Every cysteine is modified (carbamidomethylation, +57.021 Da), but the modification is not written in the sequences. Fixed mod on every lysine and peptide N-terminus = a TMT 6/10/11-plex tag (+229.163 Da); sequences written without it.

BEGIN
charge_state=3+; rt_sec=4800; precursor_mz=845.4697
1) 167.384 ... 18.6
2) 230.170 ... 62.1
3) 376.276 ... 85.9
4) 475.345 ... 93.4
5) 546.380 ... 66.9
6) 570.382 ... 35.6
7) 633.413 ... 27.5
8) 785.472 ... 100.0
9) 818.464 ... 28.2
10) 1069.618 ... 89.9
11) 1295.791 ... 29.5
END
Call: LVQSQLGNILSDTESSSAVK (0.90)
Chemical formula: C103[13C]8H190N26[15N]2O38; Theoretical neutral mass: 2533.4005 Da; Precursor mass error: -5.2 ppm; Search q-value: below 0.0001; From protein: Si:ch211-105c13.3 (si:ch211-105c13.3, E7FAE7); Residues: 30-49; Protein's organism: Danio rerio; Measured neutral mass: 2533.387 Da; Order taken from the database: L1-Q3, S4-Q5, L6-N8, S11-S16
Fragment ions: y1 (376.276) | y2 (475.345) | y3 (546.380) | y4 (633.413) | b3 (570.382) | b5 (785.472) | b8 (1069.618) | b10 (1295.791) | whole tag (230.170)

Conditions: Source organism: Danio rerio. The sample: material: testis; time: 21 days exposure. Enzyme: trypsin. Note that the instrument was Q Exactive.